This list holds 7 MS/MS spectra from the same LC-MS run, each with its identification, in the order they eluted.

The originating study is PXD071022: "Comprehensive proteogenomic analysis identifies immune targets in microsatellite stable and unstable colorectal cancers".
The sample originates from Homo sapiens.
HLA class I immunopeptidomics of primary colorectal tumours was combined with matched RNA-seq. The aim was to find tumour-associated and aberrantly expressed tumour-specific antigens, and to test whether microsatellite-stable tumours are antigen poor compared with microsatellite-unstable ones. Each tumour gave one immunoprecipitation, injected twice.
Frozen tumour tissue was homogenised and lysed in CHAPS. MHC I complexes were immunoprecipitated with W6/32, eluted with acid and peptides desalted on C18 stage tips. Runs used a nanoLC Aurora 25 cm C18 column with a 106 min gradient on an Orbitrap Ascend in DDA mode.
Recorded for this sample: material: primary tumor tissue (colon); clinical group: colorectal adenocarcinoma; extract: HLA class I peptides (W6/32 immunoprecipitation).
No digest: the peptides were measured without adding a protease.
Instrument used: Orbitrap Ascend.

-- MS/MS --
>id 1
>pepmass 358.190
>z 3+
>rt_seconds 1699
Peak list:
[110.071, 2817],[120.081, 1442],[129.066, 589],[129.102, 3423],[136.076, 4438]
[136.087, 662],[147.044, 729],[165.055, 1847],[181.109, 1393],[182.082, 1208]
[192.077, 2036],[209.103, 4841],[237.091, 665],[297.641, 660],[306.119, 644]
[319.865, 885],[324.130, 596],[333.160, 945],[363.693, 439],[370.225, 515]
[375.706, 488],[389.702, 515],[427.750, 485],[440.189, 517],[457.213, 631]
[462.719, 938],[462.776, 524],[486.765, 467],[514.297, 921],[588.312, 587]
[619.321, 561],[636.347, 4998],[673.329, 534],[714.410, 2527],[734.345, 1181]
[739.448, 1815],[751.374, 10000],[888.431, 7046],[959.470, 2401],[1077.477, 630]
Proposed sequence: IAHDGQRIY (confidence 99%)
Annotation:
- y6, 751.374
- y7, 888.431
- y5, 636.347
- int(AH), 209.103
- immonium Y, 136.076
- immonium H, 110.071
- y8, 959.470
- int(AH-CO), 181.109
- y1, 182.082
- y6-NH3, 734.345
- int(DGQR), 457.213
- int(AHD), 324.130
- y5-NH3, 619.321
- b7^2, 389.702

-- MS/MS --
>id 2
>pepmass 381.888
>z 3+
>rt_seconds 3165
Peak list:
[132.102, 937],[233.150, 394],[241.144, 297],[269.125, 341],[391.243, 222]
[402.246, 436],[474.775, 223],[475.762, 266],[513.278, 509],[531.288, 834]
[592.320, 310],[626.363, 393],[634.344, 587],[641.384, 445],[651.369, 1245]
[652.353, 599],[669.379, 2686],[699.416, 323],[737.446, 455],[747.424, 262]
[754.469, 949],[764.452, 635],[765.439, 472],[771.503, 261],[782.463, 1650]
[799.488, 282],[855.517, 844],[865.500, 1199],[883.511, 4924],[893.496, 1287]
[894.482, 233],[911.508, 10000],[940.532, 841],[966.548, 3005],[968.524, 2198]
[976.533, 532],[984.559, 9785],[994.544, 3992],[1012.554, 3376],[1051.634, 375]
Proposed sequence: ERLNRLETL (confidence 99%)
Annotation:
- b7, 911.508
- a8, 984.559
- a7, 883.511
- b8-H2O, 994.544
- b8, 1012.554
- b5, 669.379
- b6, 782.463
- b7-H2O, 893.496
- b5-H2O, 651.369
- a6, 754.469
- y1, 132.102
- b6-H2O, 764.452
- b5-NH3, 652.353
- b4, 513.278
- b6-NH3, 765.439
- a5, 641.384
- y2, 233.150
- b2-NH3, 269.125
- b7-NH3, 894.482

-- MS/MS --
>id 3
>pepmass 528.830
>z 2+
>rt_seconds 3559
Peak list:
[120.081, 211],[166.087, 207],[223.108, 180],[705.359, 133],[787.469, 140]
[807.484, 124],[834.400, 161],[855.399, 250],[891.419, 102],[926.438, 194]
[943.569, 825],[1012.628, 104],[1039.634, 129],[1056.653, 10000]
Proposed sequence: IRVERGLTL (confidence 90%)
Annotation:
- precursor, 1056.653
- y8, 943.569
- y7, 787.469
- b7-NH3, 807.484

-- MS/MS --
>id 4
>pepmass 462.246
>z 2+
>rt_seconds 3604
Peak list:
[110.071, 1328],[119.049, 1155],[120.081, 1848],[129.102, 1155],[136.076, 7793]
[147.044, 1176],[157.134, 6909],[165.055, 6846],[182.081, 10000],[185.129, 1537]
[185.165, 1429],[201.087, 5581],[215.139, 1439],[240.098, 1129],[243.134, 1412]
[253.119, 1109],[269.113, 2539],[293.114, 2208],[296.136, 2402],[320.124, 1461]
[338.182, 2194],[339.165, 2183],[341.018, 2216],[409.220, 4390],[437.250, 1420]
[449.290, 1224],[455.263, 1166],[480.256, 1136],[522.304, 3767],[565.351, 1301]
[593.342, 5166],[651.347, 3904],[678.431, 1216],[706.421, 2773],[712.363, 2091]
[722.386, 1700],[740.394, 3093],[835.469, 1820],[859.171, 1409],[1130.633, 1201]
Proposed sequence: QQVVLSSY (confidence 90%)
Annotation:
- y1, 182.081
- immonium Y, 136.076
- y2, 269.113
- b3-H2O, 338.182
- b3-NH3, 339.165
- b4-H2O, 437.250
- b4, 455.263
- b2-NH3, 240.098
Apparently also in the isolation window: ALASHLIEA [z=2] - b2 185.129, b5 480.256, b6 593.342, b7 706.421, y7 740.394, b8 835.469

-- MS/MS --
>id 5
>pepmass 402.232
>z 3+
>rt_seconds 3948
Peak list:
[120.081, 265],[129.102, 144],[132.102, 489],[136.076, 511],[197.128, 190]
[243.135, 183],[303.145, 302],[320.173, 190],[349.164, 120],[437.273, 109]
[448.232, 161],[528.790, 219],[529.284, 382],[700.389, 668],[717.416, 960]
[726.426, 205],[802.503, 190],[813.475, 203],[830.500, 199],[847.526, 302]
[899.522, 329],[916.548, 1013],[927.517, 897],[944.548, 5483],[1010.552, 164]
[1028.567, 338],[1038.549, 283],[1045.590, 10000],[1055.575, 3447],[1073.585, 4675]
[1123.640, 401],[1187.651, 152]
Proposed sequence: YRQIRLNEL (confidence 99%)
Annotation:
- a8, 1045.590
- b7, 944.548
- b8, 1073.585
- b8-H2O, 1055.575
- a7, 916.548
- b5, 717.416
- b7-NH3, 927.517
- b5-NH3, 700.389
- immonium Y, 136.076
- y1, 132.102
- b2-NH3, 303.145
- b6-NH3, 813.475
- b6, 830.500
- b2, 320.173
- a6, 802.503
- y2-H2O, 243.135
- b3, 448.232

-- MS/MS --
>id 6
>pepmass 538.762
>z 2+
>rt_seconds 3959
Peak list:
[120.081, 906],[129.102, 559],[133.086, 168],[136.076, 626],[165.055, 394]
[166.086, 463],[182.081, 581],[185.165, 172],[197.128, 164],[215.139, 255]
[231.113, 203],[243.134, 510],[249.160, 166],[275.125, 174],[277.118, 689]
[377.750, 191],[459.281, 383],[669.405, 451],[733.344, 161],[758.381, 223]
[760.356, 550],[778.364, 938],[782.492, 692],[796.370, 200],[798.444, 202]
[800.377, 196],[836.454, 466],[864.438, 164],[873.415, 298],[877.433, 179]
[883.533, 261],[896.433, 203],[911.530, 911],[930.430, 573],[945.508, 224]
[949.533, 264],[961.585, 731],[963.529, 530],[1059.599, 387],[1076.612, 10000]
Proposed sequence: HHFSLSSVY (confidence 90%)
Annotation:
- b7-H2O, 778.364
- immonium F, 120.081
- immonium Y, 136.076
- y1, 182.081
- b7, 796.370
- b8-H2O, 877.433
- b2, 275.125

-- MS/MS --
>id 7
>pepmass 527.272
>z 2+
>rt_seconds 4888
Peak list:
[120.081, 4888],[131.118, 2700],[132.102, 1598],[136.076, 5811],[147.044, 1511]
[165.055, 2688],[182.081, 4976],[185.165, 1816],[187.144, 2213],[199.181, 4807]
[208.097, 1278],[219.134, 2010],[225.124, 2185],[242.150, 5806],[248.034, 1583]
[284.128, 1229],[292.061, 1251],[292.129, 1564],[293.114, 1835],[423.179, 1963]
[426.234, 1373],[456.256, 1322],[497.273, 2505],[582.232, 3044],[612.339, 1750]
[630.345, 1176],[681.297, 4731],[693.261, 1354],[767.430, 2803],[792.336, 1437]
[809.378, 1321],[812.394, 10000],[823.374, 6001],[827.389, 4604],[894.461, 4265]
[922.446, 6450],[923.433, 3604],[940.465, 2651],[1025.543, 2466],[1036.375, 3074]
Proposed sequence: LQWEHEVL (confidence 99%)
Annotation:
- y6, 812.394
- b7, 922.446
- b6, 823.374
- b2, 242.150
- y7-NH3, 923.433
- int(WEHE), 582.232
- y4, 497.273
- b2-NH3, 225.124
- y1, 132.102